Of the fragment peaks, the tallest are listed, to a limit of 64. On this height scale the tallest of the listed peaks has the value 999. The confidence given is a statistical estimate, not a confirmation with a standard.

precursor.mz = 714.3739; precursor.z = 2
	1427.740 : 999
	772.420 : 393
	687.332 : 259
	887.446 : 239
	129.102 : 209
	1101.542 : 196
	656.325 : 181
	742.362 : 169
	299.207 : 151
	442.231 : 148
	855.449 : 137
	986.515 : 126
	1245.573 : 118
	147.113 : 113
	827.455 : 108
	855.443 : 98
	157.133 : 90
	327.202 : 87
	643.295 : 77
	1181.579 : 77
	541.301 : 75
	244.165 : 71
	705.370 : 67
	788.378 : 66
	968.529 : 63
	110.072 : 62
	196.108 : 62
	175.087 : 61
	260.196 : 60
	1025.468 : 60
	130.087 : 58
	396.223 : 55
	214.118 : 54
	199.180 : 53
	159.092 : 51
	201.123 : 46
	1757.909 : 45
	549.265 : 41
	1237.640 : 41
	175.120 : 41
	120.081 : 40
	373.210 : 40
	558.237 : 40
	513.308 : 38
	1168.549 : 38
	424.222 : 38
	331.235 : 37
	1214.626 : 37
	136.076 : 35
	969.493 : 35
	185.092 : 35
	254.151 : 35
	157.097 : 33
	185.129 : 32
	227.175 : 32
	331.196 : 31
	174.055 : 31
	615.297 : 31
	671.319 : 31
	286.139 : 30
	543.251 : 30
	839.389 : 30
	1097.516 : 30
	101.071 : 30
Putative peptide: (fo)-KGLDVDPTNEALK (favoured, 80%); else K(fo)GLDVDPTNEALK (outside chance, 5%); else something else (outside chance, 15%)
These differ only in where the modification sits.
Interpreted peaks under the best match: 129.102 = a1+ | 130.087 = y1-NH3+ | 147.113 = y1+ | 157.097 = b1+ | 157.133 = int(AL-CO) | 185.129 = int(AL) | 196.108 = b2-H2O+ | 214.118 = b2+ | 260.196 = y2+ | 286.139 = int(GLD) | 299.207 = a3+ | 327.202 = b3+ | 331.235 = y3+ | 424.222 = b4-H2O+ | 442.231 = b4+ | 541.301 = b5+ | 549.265 = b10++ | 656.325 = b6+ | 705.370 = parent-H2O++ | 772.420 = y7+ | 887.446 = y8+ | 969.493 = y9-NH3+ | 986.515 = y9+ | 1097.516 = b10+ | 1101.542 = y10+ | 1168.549 = b11+ | 1214.626 = y11+ | 1427.740 = parent+

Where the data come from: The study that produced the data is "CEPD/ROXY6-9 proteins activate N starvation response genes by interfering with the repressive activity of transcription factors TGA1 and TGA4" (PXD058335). The sample is from Arabidopsis thaliana. The sample: strain: Col-0; material: root; treatment: biotin 150 µM, 1 h; extract: streptavidin pull-down of biotinylated proteins. Enzyme: trypsin. The experiment used Q Exactive HF as its mass spectrometer. Where isotope peaks gave a fragment's charge, it was converted to its singly charged m/z.